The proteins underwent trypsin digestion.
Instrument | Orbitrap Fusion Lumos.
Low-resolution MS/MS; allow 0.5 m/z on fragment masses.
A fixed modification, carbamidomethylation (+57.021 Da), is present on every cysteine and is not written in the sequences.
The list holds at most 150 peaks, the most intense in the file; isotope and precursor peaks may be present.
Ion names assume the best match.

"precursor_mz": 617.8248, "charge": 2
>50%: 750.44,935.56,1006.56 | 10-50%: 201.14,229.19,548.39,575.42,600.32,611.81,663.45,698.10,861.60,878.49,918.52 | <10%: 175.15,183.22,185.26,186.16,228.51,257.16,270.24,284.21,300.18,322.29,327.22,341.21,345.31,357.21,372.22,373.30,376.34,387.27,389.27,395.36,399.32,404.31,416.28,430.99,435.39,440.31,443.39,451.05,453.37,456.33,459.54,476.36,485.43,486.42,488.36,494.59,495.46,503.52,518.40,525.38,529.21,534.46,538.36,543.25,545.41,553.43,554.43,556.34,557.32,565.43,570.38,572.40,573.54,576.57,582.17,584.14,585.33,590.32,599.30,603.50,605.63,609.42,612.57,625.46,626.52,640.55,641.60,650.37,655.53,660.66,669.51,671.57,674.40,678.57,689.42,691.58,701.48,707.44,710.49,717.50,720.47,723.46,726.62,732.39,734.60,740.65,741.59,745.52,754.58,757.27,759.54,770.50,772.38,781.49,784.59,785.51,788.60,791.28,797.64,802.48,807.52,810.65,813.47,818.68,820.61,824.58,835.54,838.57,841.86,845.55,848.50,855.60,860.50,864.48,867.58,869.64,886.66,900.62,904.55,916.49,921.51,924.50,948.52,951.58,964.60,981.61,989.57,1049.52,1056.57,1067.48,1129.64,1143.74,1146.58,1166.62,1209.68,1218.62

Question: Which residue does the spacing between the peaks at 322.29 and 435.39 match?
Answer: Gap 113.10: leucine or isoleucine (L/I), residue mass 113.08.

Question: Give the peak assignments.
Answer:
y1+: 175.15
y2+: 322.29
y3+: 435.39
y4+: 548.39
y5+: 663.45
y6+: 750.44
y7+: 878.49
y8+: 935.56
y9+: 1006.56
b2+: 229.19
b3+: 300.18
b4+: 357.21
b6+: 572.40
y7-H2O+: 860.50
y8-NH3+: 918.52
y9-NH3+: 989.57
a2+: 201.14

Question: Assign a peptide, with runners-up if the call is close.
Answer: DLAGQSDLLFR
Confidence: 99%

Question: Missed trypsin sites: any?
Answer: There are none.